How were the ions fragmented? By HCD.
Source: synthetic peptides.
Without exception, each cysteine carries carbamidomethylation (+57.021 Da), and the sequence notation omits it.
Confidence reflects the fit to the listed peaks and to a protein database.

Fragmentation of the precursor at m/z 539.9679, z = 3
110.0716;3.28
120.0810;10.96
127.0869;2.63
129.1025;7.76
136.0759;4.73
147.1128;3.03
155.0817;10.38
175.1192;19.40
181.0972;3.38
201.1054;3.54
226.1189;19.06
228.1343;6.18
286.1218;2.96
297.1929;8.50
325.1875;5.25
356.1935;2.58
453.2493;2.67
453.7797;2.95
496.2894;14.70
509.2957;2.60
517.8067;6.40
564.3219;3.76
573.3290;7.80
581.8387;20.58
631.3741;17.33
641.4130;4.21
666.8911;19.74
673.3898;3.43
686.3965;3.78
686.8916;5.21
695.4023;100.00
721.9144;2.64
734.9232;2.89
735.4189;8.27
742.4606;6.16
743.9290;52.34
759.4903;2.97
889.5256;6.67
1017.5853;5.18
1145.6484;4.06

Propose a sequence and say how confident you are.
MPGAVQQFTTLIRR - 0.99

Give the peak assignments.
{"175.1192": "y1", "759.4903": "y6", "453.7797": "y7(2+)", "517.8067": "y8(2+)", "581.8387": "y9(2+)", "631.3741": "y10(2+)", "666.8911": "y11(2+)", "695.4023": "y12(2+)", "743.9290": "y13(2+)", "496.2894": "y13(3+)", "286.1218": "b3", "641.4130": "y5-NH3", "742.4606": "y6-NH3", "889.5256": "y7-NH3", "1017.5853": "y8-NH3", "509.2957": "y8-NH3(2+)", "1145.6484": "y9-NH3", "573.3290": "y9-NH3(2+)", "686.3965": "y12-H2O(2+)", "686.8916": "y12-NH3(2+)", "734.9232": "y13-H2O(2+)", "735.4189": "y13-NH3(2+)", "201.1054": "a2", "127.0869": "internal PG-CO", "155.0817": "internal PG", "226.1189": "internal PGA", "228.1343": "internal VQ", "325.1875": "internal PGAV", "356.1935": "internal VQQ", "453.2493": "internal PGAVQ", "120.0810": "F immonium"}